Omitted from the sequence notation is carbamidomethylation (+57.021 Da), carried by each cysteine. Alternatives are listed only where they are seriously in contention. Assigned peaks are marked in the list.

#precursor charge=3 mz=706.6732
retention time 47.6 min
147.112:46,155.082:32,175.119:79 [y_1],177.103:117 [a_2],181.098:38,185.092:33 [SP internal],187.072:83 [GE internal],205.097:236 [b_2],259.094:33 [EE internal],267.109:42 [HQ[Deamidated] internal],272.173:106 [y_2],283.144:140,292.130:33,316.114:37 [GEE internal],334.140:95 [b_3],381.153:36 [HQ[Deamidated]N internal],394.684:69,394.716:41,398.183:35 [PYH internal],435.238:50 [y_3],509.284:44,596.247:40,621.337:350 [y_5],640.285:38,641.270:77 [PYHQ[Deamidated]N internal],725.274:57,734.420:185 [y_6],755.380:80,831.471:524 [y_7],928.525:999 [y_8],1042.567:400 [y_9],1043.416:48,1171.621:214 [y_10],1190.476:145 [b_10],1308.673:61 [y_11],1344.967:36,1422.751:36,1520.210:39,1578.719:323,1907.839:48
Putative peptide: FGEESPYHQ[Deamidated]NPPLSVYPR
Match probability: 0.85
Other contenders: FGEESPYHQN[Deamidated]PPLSVYPR (0.10)
These differ only in where the modification sits.
PTMs: deamidation on Q9
Calculated mass: 2116.9854 Da
Intensity explained: 77%
Cleavages seen: 12 of 17
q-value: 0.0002
Protein: Pyruvate kinase (A0A3Q0KH21)
Residues: 22-39
Residues whose order the peaks leave open: F1-G2, E4-Y7, S14-V15

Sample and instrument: Material from Schistosoma mansoni was analysed. Conditions of this sample: material: esophageal fragment; time: adult, 45 days after mouse infection. The peptides result from digestion with trypsin.